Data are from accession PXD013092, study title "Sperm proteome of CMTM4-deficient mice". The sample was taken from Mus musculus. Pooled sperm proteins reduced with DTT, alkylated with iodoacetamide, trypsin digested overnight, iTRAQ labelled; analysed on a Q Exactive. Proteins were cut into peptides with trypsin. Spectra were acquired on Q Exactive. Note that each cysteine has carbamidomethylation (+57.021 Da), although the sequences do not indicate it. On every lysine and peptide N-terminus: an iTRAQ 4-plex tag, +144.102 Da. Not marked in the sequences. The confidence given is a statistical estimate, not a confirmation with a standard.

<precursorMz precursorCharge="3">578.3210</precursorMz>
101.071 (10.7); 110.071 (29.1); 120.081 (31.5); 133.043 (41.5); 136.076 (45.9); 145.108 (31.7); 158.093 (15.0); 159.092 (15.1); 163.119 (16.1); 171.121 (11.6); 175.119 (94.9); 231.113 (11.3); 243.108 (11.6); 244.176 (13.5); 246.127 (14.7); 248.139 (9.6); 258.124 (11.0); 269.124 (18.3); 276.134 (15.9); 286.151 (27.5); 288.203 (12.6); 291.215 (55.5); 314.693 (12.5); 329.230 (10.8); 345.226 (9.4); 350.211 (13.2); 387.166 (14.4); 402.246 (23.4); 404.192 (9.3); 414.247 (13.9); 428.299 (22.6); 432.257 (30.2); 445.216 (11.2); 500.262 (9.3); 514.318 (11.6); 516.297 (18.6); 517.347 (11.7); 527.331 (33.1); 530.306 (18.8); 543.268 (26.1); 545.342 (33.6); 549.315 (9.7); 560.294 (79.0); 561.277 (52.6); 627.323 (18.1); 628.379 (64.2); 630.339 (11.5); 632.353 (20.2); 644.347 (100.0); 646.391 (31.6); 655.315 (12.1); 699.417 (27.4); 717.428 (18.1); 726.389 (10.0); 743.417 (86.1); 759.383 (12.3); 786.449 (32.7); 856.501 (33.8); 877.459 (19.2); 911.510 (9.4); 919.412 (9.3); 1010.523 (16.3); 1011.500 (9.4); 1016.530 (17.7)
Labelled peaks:
ion	m/z
imm Q	101.071
imm C(cam)	133.043
cleaved tag	145.108
y1-NH3	158.093
y1	175.119
int NQ	243.108
b1	244.176
y2	288.203
b2	345.226
y3	402.246
b3-H2O	414.247
b3	432.257
a4	517.347
b4-H2O	527.331
y4	530.306
b4	545.342
y5-NH3	627.323
b5-H2O	628.379
y5	644.347
b5	646.391
b6-H2O	699.417
b6	717.428
y6-NH3	726.389
y6	743.417
y7	856.501
b7	877.459
y8	1016.530
Rank 1: VTSLTACLVNQNLR - confident, 99%
Modified residues: only the fixed ones
Chemical formula: C70[13C]3H129N22[15N]O23S
Share of listed intensity explained: 53%
Bonds covered: 13 of 13
From protein: Thy-1 membrane glycoprotein (Thy1, P01831)
Location: 22-35
Residues the ladder does not order: none